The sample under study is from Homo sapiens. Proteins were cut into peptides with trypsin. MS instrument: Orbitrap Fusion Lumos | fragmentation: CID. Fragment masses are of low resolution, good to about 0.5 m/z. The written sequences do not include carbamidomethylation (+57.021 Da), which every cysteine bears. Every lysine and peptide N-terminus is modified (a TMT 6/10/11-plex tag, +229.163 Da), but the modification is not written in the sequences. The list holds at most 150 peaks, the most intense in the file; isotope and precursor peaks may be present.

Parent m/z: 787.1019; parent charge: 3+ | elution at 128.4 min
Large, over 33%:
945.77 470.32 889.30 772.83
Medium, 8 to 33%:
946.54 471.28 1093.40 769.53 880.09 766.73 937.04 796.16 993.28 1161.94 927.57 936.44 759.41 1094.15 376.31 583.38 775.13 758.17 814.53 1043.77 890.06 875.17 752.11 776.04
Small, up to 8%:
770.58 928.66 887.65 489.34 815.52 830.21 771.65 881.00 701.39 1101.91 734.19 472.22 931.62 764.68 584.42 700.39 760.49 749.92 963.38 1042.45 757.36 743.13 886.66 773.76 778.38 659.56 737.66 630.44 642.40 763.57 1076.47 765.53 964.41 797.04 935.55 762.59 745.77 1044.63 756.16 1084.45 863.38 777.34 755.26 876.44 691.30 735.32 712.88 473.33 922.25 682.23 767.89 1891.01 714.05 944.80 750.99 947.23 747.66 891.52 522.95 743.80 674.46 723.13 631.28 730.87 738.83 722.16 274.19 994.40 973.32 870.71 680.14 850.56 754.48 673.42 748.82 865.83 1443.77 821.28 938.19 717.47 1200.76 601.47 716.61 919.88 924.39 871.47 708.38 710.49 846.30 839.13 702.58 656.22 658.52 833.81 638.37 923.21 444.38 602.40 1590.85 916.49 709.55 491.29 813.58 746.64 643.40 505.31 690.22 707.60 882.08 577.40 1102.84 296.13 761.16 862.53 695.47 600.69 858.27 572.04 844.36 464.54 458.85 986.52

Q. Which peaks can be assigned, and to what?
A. 274.19 = y2, 444.38 = b2, 470.32 = y4, 471.28 = y4 13C, 583.38 = y5, 584.42 = y5 13C, 630.44 = b3, 701.39 = b4, 702.58 = b4 13C, 769.53 = y6, 770.58 = y6 13C, 796.16 = b12^2+, 814.53 = b5, 815.52 = b5 13C, 880.09 = b13-H2O^2+, 889.30 = b13^2+, 916.49 = y7, 927.57 = b6, 928.66 = b6 13C, 936.44 = b14-H2O^2+, 945.77 = b14^2+, 1043.77 = b16^2+, 1093.40 = b17^2+, 1200.76 = b9, 1443.77 = b11, 1590.85 = b12

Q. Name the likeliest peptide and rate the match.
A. TLWAILDGTDQM(+15.99)WLPVVR
Confidence: 99%

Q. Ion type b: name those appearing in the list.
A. b2, b3, b4, b5, b6, b9, b11, b12, b13, b14, b16 and b17.

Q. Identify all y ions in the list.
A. y2, y4, y5, y6 and y7.

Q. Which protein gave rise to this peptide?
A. Phosphoglycerate mutase 2 (PGAM2, P15259), residues 66 to 83.